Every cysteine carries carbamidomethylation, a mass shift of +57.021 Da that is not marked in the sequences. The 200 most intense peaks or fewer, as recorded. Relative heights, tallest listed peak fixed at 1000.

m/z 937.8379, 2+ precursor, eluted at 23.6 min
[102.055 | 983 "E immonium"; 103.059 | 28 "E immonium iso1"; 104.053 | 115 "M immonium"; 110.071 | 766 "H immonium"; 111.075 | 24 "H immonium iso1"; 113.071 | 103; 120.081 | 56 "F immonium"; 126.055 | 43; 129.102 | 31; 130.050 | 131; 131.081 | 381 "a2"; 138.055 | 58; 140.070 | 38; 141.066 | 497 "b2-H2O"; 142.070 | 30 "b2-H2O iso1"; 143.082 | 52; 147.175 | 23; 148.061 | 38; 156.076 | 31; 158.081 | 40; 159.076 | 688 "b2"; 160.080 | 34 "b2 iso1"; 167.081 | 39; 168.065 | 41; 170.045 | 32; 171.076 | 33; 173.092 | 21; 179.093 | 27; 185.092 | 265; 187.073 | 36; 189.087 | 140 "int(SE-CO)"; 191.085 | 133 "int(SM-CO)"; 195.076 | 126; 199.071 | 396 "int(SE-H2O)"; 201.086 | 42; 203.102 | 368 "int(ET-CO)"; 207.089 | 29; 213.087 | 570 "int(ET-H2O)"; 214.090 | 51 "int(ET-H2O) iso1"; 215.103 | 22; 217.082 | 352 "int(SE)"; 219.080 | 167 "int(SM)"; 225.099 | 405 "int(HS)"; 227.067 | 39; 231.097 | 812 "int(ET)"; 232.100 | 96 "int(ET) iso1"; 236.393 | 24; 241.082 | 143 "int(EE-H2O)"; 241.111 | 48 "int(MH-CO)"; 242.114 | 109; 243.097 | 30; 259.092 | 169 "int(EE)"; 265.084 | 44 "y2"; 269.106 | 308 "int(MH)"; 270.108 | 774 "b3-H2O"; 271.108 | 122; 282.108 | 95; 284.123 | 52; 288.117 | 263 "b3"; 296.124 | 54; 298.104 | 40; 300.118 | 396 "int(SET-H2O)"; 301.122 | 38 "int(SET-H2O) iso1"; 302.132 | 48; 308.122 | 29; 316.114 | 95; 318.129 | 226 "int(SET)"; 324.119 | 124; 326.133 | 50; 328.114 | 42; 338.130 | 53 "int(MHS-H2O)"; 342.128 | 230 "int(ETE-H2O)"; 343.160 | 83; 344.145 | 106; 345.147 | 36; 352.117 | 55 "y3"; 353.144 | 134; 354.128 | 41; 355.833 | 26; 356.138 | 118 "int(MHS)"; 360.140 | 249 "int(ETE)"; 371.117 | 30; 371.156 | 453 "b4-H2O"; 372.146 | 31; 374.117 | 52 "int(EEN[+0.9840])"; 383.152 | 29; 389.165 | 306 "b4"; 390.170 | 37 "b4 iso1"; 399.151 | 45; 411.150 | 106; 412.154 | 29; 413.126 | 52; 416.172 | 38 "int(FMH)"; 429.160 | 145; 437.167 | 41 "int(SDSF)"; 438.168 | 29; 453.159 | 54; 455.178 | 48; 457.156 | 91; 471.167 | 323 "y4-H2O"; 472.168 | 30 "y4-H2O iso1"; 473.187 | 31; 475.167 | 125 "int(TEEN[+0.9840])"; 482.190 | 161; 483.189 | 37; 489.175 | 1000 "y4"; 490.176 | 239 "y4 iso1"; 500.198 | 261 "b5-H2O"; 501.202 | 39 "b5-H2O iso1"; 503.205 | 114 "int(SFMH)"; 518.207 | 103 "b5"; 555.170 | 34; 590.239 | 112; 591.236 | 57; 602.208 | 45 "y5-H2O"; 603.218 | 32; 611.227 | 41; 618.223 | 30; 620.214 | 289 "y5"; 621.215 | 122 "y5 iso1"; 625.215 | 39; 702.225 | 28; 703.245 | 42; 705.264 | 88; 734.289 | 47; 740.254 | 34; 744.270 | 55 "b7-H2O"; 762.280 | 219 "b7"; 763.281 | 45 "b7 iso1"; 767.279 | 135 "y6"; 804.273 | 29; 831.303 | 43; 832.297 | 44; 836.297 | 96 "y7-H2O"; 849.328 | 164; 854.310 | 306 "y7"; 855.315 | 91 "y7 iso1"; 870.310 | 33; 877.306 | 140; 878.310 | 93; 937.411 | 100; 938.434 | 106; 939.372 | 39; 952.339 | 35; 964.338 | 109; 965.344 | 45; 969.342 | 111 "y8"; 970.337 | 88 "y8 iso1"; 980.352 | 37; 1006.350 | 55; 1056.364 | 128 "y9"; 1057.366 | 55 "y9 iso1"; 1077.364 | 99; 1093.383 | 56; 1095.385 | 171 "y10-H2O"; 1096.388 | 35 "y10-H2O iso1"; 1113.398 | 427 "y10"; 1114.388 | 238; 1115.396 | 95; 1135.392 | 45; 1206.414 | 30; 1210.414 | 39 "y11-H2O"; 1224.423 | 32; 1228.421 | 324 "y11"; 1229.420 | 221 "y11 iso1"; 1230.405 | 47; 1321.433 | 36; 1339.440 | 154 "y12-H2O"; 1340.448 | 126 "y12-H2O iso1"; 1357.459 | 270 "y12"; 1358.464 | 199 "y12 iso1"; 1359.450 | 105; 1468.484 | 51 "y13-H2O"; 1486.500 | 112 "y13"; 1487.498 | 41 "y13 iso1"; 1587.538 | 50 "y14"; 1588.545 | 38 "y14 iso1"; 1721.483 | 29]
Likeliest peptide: ASETEEN[+0.9840]GSDSFMHSMD (almost certain, 99%)
Modifications: deamidation on N7
Chemical formula: C73H107N19O35S2
Theoretical neutral mass: 1873.6618 Da
Precursor mass error: -0.3 ppm
Source protein: Dynamin-1 (DNM1, Q05193)
Taxon: Homo sapiens
Measured neutral mass: 1873.661 Da

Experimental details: The sample under study is from Homo sapiens. Recorded for this sample: run type: fraction series; material: post-mortem brain tissue; clinical group: dementia; fraction: ERLIC fraction 16. The fragmentation method was HCD.